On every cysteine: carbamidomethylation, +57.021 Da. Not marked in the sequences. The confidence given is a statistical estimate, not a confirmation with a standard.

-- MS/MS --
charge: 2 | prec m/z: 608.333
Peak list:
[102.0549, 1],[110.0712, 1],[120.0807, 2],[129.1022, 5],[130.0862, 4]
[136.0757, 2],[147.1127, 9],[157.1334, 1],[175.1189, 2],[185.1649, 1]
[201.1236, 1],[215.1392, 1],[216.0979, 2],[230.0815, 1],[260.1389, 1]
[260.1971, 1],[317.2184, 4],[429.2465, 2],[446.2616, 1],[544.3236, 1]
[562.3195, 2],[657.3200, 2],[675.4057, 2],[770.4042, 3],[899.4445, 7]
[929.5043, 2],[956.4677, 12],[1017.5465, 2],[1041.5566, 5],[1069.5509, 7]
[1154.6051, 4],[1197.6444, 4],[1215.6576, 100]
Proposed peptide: (+42.01)-RDELTLEGIK
Certainty: leaning, 80%
Precursor neutral mass: 1214.651 Da
Fragment assignments:
  102.05 imm E
  129.10 y(1)-H2O
  130.09 y(1)-NH3
  147.11 y(1)
  260.20 y(2)
  317.22 y(3)
  446.26 y(4)
  657.32 b(5)
  770.40 b(6)
  899.44 b(7)
  956.47 b(8)
  1017.55 y(9)
  1041.56 a(9)
  1069.55 b(9)
  1215.66 precursor

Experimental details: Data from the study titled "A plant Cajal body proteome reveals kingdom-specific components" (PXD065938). Species sampled: Nicotiana benthamiana. Conditions of this sample: material: leaf nuclear fractions and isolated Cajal bodies; extract: fluorescence-activated sorted nuclei and particles, crosslink reversed; method: label-free, Orbitrap Exploris 480, top20 HCD; pooled peak list. enzyme=trypsin. Note that fragments of known charge are reported as if singly charged.